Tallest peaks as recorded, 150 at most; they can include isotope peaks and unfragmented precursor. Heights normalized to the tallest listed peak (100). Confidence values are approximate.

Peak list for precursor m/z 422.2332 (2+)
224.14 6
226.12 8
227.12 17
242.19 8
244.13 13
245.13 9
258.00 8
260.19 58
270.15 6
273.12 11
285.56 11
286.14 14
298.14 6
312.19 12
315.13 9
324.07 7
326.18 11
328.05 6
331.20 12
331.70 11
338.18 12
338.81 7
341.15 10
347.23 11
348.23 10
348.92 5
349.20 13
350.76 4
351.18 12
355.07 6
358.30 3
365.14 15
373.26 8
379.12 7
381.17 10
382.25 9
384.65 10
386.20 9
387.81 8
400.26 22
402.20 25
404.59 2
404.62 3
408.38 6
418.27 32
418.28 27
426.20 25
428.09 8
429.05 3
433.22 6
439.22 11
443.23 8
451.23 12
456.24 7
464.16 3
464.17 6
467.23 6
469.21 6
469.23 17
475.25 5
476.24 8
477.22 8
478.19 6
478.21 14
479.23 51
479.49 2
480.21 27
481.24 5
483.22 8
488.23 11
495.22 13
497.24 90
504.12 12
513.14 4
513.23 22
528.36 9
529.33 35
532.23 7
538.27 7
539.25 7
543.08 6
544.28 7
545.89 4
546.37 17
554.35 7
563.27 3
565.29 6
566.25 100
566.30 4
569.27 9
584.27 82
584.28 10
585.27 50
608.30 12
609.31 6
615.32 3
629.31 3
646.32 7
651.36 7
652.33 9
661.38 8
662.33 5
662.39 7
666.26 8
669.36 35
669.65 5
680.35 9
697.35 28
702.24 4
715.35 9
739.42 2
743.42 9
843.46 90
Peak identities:
242.19  y_2-H2O
260.19  y_2
331.20  y_6²⁺
347.23  y_3
386.20  int ADKA
400.26  y_4-H2O
418.27  y_4
426.20  b_4
479.23  b_5-H2O
480.21  b_5-NH3
497.24  b_5
528.36  y_5-H2O
529.33  y_5-NH3
546.37  y_5
566.25  b_6-H2O
584.27  b_6
585.27  b_6 iso1
661.38  y_6
669.36  a_7
697.35  b_7
843.46  parent
Call: (pyro)-EADKASIK (prob. 60%); else another sequence or form (prob. 40%)
Neutral mass: 842.452 Da

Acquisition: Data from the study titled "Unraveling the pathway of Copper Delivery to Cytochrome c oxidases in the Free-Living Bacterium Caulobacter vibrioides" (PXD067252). This one is from Caulobacter vibrioides NA1000. The enzyme used for digestion was trypsin. Mass spectrometer: timsTOF Pro.